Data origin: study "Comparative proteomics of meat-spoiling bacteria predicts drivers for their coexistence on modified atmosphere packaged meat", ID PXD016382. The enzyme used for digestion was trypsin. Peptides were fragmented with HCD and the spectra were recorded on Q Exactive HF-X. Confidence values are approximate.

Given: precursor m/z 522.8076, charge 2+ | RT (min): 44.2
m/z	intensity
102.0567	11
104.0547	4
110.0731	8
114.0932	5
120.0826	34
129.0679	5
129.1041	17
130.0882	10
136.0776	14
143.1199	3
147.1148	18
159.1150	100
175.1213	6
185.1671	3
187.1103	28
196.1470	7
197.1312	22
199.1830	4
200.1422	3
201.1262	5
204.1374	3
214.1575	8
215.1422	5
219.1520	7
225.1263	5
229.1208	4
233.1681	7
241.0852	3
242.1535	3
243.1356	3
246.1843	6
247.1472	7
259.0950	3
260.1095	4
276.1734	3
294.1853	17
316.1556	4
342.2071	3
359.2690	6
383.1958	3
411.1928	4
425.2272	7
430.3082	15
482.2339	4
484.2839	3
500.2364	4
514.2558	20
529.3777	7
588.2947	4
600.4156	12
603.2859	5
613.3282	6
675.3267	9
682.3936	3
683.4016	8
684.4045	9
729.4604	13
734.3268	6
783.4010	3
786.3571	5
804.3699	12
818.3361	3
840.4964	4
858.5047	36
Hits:
- SVEEAVALVK (prob. 0.99)
Modifications: none
Elemental formula: C46H81N11O16
Calculated monoisotopic mass: 1043.5863 Da
Precursor mass error: +13.7 ppm
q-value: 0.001
Order taken from the database: S1-V2
Explained peaks:
- immonium E, 102.0567
- y1-H2O, 129.1041
- y1-NH3, 130.0882
- y1, 147.1148
- a2, 159.1150
- b2, 187.1103
- internal VE-CO, 201.1262
- internal VE, 229.1208
- internal EE-H2O, 241.0852
- internal AVA, 242.1535
- y2, 246.1843
- internal EE, 259.0950
- b3, 316.1556
- y3, 359.2690
- y4, 430.3082
- y5, 529.3777
- y6, 600.4156
- y7, 729.4604
- y8-H2O, 840.4964
- y8, 858.5047